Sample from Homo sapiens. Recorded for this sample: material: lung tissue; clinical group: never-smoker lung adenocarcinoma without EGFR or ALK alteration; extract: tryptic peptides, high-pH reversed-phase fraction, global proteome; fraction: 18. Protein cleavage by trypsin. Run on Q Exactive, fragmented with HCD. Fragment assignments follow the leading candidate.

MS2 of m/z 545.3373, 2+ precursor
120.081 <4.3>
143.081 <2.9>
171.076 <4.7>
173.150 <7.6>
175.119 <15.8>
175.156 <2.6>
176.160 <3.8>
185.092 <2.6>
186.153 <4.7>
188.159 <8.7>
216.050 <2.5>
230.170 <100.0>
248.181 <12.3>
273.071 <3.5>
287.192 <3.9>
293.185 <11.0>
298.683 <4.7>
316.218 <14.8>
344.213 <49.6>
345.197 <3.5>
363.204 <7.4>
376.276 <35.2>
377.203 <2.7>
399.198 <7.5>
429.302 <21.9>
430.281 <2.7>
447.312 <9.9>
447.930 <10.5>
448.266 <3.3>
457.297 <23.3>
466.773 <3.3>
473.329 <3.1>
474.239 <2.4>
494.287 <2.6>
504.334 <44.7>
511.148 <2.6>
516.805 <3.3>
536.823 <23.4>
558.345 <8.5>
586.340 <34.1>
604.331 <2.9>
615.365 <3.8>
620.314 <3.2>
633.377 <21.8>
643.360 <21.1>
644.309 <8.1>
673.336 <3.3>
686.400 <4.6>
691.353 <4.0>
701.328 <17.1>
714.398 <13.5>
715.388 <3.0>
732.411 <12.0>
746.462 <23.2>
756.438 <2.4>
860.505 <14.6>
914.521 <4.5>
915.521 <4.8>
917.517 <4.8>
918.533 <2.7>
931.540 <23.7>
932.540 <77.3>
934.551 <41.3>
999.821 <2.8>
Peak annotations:
ion	m/z
cleaved tag	230.170
b2+	344.213
y3+	504.334
y1+	376.276
b4+	586.340
parent-NH3++	536.823
b3+	457.297
y5+	746.462
a3+	429.302
y4+	633.377
b5+	643.360
a2+	316.218
b6+	714.398
y2+	447.312
a4+	558.345
a6+	686.400
b1+	287.192
y4-H2O+	615.365
Ranking:
#1 (+229.16)-GGIEGAK(+229.16) (0.99)
Mods: a TMT 6/10/11-plex tag on the N-terminus and a TMT 6/10/11-plex tag on K7 | Elemental formula: C42[13C]8H86N10[15N]2O14 | Explained intensity: 55% | Cleavages seen: 6 of 6 | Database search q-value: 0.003 | Protein's organism: Homo sapiens